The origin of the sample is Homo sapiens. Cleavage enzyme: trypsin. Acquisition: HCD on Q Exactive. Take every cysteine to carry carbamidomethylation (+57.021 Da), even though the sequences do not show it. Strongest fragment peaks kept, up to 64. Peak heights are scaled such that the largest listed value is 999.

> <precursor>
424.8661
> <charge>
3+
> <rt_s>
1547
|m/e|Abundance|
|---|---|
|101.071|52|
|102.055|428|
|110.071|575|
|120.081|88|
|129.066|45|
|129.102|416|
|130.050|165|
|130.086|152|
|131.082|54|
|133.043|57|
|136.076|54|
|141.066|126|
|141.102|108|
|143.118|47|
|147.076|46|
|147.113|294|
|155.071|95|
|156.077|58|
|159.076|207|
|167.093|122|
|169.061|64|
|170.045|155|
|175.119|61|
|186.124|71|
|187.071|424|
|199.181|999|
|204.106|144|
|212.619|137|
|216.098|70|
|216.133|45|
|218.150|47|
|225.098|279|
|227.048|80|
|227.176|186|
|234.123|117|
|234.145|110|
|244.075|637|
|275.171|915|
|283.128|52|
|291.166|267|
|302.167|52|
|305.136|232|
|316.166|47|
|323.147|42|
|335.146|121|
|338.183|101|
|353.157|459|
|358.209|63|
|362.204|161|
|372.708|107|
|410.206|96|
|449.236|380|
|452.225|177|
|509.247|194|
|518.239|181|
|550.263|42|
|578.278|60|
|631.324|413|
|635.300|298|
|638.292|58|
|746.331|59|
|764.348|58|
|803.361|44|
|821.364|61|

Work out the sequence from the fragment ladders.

Precursor m/z 424.8661, charge 3+, neutral mass 1271.576 Da.

Reading the y ions from the C-terminus, with water plus a proton (19.018) as the start:
y1 147.113: +128.095 = K
y2 234.145: +87.032 = S
y3 291.166: +57.021 = G
y4 362.204: +71.038 = A
y5 449.236: +87.032 = S
y6 578.278: +129.042 = E
y7 635.300: +57.022 = G
y8 764.348: +129.048 = a mass that would fit E
y9 821.364: +57.016 = G
Taking the last y ion from MH+ leaves 451.22 = an unassigned stretch

b ladder from the N-terminus, baseline proton = 1.007:
b2 225.098: +224.091 = a gap that could be H + S
b3 353.157: +128.059 = Q
b4 452.225: +99.068 = V
b5 509.247: +57.022 = G
b6 638.292: +129.045 = a mass that would fit E

Result: (224.091 Da)QVG(129.045 Da)GESAGSK, incomplete where a mass is shown.

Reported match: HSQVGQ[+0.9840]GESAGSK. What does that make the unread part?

HS accounts for the 224.091 gap (calc. 224.091).
Q[+0.9840] accounts for the 129.045 gap (calc. 129.043).
Peptide mass: 1271.574 Da (calculated).

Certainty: 99%
Fragment matches:
mz,ion
101.071,imm(Q)
102.055,imm(E)
110.071,imm(H)
129.102,y1-H2O
130.086,y1-NH3
147.113,y1
216.098,internal SAG
216.133,y2-H2O
225.098,b2
234.145,y2
291.166,y3
335.146,b3-H2O
353.157,b3
362.204,y4
449.236,y5
452.225,b4
509.247,b5
578.278,y6
635.300,y7
638.292,b6
746.331,y8-H2O
764.348,y8
803.361,y9-H2O
821.364,y9